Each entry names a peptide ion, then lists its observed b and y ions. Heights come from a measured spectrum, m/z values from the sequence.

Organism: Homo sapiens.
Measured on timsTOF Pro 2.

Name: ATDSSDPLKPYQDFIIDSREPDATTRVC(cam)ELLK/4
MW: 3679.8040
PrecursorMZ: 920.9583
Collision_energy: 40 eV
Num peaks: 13
260.197 100 y2+
509.789 7 y8++
577.210 41 b6+
595.832 43 y10++
674.263 43 b7+
701.872 89 y12++
783.360 94 b14++
787.347 20 b8+
844.443 52 y14++
917.524 58 y7+
1002.015 58 y17++
1140.045 66 b20++
1246.085 63 b22++

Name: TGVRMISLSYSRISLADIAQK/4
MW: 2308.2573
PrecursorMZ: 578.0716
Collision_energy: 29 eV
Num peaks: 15
258.145 76 b3+
414.246 48 b4+
459.293 61 y4+
545.286 45 b5+
574.320 100 y5+
601.349 30 y11++
682.880 48 y12++
726.396 68 y13++
745.403 31 b7+
782.938 78 y14++
826.454 47 y15++
832.961 45 b15++
858.487 12 b8+
1195.614 24 b11+
1664.915 5 b15+

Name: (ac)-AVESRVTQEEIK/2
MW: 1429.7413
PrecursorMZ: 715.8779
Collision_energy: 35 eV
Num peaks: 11
260.197 96 y2+
389.239 83 y3+
585.299 96 b5+
684.367 47 b6+
747.388 54 y6+
785.415 49 b7+
913.474 51 b8+
1042.516 54 b9+
1171.559 100 b10+
1218.632 58 y10+
1284.643 22 b11+

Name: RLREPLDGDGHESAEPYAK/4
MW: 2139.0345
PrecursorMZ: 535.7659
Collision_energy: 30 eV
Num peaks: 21
270.192 49 b2+
278.172 49 b4++
381.213 40 y3+
383.240 39 b6++
440.754 8 b7++
478.266 55 y4+
526.778 64 b9++
555.289 84 b10++
555.336 38 b4+
607.309 24 y5+
623.818 44 b11++
630.778 36 y12++
678.346 24 y6+
688.339 22 b12++
731.855 26 b13++
765.378 52 y7+
767.374 26 b14++
831.895 100 b15++
880.500 26 b7+
894.420 16 y8+
1088.501 16 y10+

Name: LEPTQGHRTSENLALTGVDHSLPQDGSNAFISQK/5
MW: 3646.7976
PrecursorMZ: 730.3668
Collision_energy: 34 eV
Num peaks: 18
243.134 94 b2+
362.203 87 y3+
447.738 67 y8++
475.287 66 y4+
622.356 64 y5+
646.318 78 y12++
675.823 94 b12++
693.393 33 y6+
732.365 79 b13++
767.884 100 b14++
807.436 38 y7+
824.426 67 b15++
951.489 68 y9+
1057.529 61 y20++
1066.516 19 y10+
1149.590 67 y22++
1179.096 43 b22++
1443.223 7 y27++

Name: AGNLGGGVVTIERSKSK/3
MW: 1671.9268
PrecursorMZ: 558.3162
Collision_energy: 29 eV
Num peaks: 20
234.145 1 y2+
243.109 8 b3+
356.193 11 b4+
413.214 2 b5+
474.777 3 y8++
524.311 4 y9++
573.846 4 y10++
602.356 5 y11++
605.373 5 y5+
630.867 21 y12++
659.378 100 y13++
715.920 28 y14++
725.394 2 b9+
734.416 3 y6+
772.941 7 y15++
801.452 7 y16++
847.500 7 y7+
948.547 4 y8+
1047.616 2 y9+
1317.749 1 y13+

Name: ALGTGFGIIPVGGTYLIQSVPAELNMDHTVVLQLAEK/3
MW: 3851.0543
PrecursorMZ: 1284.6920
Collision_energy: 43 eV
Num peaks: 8
547.287 77 b6+
717.393 86 b8+
830.477 26 b9+
1000.604 42 y9+
1026.598 36 b11+
1224.662 81 y22++
1511.800 100 y28++
1568.342 61 y29++